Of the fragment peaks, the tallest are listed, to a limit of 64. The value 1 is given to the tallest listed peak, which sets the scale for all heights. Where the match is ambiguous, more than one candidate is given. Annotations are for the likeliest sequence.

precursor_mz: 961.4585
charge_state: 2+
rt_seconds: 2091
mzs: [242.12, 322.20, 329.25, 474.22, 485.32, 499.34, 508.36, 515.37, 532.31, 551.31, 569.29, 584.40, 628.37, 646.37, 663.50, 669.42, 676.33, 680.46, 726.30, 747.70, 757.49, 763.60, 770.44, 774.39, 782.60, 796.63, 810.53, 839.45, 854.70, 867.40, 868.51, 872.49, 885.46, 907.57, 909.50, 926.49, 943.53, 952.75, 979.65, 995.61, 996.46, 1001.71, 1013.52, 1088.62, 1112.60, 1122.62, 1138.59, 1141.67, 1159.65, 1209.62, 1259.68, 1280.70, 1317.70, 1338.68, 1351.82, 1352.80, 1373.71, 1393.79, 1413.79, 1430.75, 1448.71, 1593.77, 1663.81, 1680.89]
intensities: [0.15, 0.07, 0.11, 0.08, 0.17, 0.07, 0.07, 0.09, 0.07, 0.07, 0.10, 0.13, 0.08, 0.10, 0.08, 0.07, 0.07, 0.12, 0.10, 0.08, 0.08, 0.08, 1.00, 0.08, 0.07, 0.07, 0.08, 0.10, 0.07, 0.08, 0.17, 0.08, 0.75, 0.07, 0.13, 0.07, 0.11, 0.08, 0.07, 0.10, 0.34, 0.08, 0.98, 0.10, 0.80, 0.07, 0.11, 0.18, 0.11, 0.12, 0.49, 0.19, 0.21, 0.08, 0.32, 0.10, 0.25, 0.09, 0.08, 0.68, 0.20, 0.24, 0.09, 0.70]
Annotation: {"y2": 322.20, "y3": 485.32, "y4": 584.40, "y6": 770.44, "y7": 885.46, "y8": 1013.52, "y9": 1112.60, "y10": 1259.68, "y11": 1373.71, "y12": 1430.75, "y13": 1593.77, "y14": 1680.89, "b2": 242.12, "b3": 329.25, "b6": 663.50, "b7": 810.53, "b8": 909.50, "b11": 1209.62, "b12": 1338.68, "y7-18": 867.40, "y7-17": 868.51, "y8-18": 995.61, "y8-17": 996.46, "y12-17": 1413.79, "y14-17": 1663.81, "b4-18": 474.22, "b5-17": 532.31, "b6-17": 646.37, "parent-18^2": 952.75}
Possible identities:
1. LQSYGNFVQN(deam)GEVYFR (very high, 99%)
PTMs: deamidation on N10; Formula: C88H124N22O27; Error: +0.9 ppm; Neutral mass: 1920.902 Da

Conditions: Recorded for this sample: run type: fraction series; organism: Candidatus Nanohaloarchaeum antarcticus with Halorubrum lacusprofundi (enrichment co-culture); material: cells (whole cell protein extract); extract: SDS-PAGE gel slice, in-gel trypsin digest; fraction: gel slice 175-315 kDa. Digestion: trypsin. These spectra were measured on Orbitrap Fusion Lumos. Low-resolution MS/MS; allow 0.5 m/z on fragment masses.